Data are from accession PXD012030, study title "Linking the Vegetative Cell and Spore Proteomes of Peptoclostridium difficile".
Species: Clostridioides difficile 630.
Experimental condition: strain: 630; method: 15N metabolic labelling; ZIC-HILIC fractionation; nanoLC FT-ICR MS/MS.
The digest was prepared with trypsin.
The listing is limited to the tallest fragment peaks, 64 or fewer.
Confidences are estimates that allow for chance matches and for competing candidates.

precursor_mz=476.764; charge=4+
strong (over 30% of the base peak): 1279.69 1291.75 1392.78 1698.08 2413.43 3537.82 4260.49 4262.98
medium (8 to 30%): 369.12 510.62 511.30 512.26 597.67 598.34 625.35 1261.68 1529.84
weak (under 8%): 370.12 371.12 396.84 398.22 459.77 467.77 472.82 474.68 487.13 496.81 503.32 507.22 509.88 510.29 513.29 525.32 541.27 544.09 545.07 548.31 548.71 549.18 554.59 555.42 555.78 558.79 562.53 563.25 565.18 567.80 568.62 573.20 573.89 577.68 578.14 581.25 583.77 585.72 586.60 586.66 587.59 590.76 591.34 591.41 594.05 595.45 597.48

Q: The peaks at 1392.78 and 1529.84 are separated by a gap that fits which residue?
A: The residue matching the gap of 137.06 is histidine (H), residue mass 137.06.

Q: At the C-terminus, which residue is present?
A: That is lysine (K).

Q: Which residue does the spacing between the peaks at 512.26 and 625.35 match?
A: The spacing comes out at 113.09. That corresponds to leucine or isoleucine (L/I), residue mass 113.08.

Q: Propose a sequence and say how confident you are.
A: GGFIHIPYTTSQVIDKK
Confidence: near certain

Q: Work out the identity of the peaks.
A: 503.32 y_4 | 459.77 y_8 2+ | 510.29 y_9 2+ | 1279.69 y_11 | 1392.78 y_12 | 1529.84 y_13 | 510.62 y_13 3+ | 548.31 y_14 3+ | 512.26 b_5 | 625.35 b_6 | 1261.68 y_11-H2O | 398.22 internal-FIH